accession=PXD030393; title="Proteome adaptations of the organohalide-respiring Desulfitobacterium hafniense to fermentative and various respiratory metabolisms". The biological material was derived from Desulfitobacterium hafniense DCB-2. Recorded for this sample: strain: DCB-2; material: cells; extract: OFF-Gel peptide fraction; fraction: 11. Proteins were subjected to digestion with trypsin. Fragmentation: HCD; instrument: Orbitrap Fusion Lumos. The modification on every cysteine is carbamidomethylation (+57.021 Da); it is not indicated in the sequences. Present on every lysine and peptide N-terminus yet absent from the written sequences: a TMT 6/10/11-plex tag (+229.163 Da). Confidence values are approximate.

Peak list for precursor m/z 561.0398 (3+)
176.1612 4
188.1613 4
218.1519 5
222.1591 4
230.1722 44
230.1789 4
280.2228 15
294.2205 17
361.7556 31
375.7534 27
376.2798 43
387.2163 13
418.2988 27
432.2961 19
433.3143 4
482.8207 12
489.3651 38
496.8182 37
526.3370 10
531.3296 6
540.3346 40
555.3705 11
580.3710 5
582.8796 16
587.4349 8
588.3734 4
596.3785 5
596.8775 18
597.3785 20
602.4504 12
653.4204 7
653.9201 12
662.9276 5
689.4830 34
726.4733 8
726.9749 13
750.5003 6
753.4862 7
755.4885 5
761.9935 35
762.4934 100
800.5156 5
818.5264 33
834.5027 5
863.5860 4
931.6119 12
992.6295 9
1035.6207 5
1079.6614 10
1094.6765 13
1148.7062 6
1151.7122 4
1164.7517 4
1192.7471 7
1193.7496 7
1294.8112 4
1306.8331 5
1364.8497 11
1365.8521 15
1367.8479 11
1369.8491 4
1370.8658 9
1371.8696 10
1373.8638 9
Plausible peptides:
* KYIESLLK | 0.99
Mods: only the fixed ones
Molecular formula: C71[13C]12H140N13[15N]3O19
Explained intensity: 51%
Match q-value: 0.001
Species: Desulfitobacterium hafniense
Neutral mass: 1680.098 Da
Order taken from the database: none
Fragment assignments: 230.1722 [whole tag]; 376.2798 [y1]; 540.3346 [b5^2]; 489.3651 [y2]; 496.8182 [b4^2]; 689.4830 [y4]; 818.5264 [y5]; 375.7534 [b2^2]; 597.3785 [b6^2+i]; 432.2961 [b3^2]; 596.8775 [b6^2]; 294.2205 [b1^2]; 1094.6765 [y7]; 602.4504 [y3]; 931.6119 [y6]; 1079.6614 [b5]; 992.6295 [b4]; 587.4349 [b1]; 1193.7496 [b6+i]; 1192.7471 [b6]; 653.4204 [b7^2]; 750.5003 [b2]; 531.3296 [b5-18^2]; 800.5156 [y5-18]; 863.5860 [b3]; 1164.7517 [a6]